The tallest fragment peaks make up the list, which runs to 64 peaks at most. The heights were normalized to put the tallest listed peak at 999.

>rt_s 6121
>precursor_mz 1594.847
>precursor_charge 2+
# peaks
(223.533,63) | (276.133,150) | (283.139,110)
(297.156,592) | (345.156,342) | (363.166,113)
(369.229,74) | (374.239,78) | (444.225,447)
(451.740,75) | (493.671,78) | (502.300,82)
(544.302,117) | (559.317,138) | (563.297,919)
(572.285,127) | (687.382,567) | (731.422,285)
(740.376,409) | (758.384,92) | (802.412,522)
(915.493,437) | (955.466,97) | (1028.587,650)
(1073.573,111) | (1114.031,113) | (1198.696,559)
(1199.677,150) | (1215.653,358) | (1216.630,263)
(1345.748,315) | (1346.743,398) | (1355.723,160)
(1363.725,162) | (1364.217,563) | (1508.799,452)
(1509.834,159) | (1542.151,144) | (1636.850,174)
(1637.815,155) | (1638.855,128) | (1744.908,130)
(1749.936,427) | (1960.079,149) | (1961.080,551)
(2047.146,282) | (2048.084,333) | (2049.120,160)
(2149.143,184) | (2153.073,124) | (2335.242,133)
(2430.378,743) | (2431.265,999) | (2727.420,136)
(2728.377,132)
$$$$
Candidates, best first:
  FQSVPAQPGQTSPLLQYFGILLDQGQLNK picked at isotope +1 - 0.85
Monoisotopic mass: 3186.6713 Da | Protein: Clathrin heavy chain 1 (CLTC, Q00610) | Protein positions: 401-429 | Protein's organism: Homo sapiens | Precursor neutral mass: 3187.679 Da (M+1 peak)
Marked peaks:
- 276.133: b2
- 283.139: int(QPG)
- 297.156: int(PAQ)
- 345.156: b3-H2O
- 363.166: b3
- 374.239: y3
- 444.225: b4-H2O
- 502.300: y4
- 559.317: y5
- 687.382: y6
- 740.376: b7-H2O
- 758.384: b7
- 802.412: y7
- 915.493: y8
- 1028.587: y9
- 1198.696: y11
- 1215.653: y22²⁺
- 1345.748: y12
- 1346.743: y12+i
- 1363.725: y25²⁺
- 1364.217: y25²⁺+i
- 1508.799: y13
- 1636.850: y14
- 1749.936: y15
- 1960.079: y17
- 1961.080: y17+i
- 2047.146: y18

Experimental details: Sample from Homo sapiens. Sample conditions: strain: U2OS; treatment: untreated; time: 0 h; extract: His10-SUMO-2 conjugate purification (denaturing). Proteolysis was carried out with trypsin. Fragmentation by HCD.